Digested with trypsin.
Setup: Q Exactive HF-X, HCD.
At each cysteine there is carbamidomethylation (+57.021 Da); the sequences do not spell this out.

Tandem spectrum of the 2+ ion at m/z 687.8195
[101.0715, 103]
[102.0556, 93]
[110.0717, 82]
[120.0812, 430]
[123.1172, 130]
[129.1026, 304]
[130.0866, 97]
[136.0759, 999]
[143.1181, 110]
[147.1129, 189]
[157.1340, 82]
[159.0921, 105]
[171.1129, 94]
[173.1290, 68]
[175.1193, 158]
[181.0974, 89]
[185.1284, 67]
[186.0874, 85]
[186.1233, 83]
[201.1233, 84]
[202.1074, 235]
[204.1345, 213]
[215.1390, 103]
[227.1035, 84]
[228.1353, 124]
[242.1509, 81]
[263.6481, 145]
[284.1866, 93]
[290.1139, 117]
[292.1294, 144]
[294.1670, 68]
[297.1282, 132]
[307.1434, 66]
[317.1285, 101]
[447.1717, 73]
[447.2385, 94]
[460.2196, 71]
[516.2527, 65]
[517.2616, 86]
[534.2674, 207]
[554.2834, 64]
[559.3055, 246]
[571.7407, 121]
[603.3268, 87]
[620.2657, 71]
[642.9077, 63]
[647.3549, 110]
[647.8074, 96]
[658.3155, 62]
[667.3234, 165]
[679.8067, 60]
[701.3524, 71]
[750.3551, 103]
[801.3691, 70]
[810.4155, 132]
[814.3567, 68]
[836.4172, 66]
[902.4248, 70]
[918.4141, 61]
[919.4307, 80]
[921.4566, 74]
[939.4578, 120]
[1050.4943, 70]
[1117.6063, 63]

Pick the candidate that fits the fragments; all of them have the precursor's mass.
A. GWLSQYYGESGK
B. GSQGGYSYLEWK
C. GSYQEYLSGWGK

C

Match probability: 99%
Ions assigned:
y1 +K	147.1129
y2 +G	204.1345
y4 +GW	447.2385
y5 +S	534.2674
y6 +L	647.3549
y7 +Y	810.4155
y8 +E	939.4578
y1-H2O	129.1026
y1-NH3	130.0866
y2-H2O	186.1233
y5-H2O	516.2527
y9-NH3	1050.4943
b3-H2O	290.1139
immonium Q	101.0715
immonium E	102.0556
immonium Y	136.0759
immonium W	159.0921